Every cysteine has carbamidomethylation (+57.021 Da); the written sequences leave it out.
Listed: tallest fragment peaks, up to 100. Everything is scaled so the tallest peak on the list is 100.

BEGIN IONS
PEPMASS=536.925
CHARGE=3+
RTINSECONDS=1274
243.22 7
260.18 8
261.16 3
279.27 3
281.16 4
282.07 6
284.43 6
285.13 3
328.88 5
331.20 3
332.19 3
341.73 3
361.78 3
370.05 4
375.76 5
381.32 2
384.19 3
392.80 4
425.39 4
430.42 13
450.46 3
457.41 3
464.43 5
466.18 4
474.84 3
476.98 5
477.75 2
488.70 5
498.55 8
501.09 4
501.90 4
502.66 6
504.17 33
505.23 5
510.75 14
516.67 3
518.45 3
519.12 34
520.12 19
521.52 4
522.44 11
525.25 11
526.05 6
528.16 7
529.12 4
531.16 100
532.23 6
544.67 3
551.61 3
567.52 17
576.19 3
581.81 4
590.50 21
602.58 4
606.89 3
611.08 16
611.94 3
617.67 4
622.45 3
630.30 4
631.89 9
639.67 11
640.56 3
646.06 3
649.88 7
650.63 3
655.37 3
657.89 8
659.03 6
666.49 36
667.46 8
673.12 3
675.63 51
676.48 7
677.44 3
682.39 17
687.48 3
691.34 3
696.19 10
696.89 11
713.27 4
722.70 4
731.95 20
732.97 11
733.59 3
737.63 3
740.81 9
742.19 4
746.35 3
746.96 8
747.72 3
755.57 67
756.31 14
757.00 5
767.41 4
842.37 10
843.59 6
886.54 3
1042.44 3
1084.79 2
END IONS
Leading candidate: VCEHLQCN(deam)HVLAK - 99%
Mods: deamidation on N8 | Calculated monoisotopic mass: 1607.7548 Da | Cleavages seen: 9 of 12 | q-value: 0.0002 | Order not fixed by the main ion series: H4-Q6, V10-L11
Peak annotations: 260.18 [b_2], 430.42 [y_4], 504.17 [y_12^3+], 531.16 [p-H2O^3+], 567.52 [y_5], 590.50 [b_9^2+], 611.08 [y_10^2+], 639.67 [b_10^2+ or b_5], 666.49 [y_11-H2O^2+], 675.63 [y_11^2+], 682.39 [y_6], 696.19 [b_11^2+], 731.95 [b_12^2+], 755.57 [y_12^2+], 767.41 [b_6], 842.37 [y_7], 1042.44 [b_8]

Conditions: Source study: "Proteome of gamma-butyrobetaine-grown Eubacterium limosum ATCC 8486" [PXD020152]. The sample is from Eubacterium limosum. The peptides come from proteins digested with trypsin. Mass spectrometer: Orbitrap Fusion. Fragment masses are of low resolution, good to about 0.5 m/z.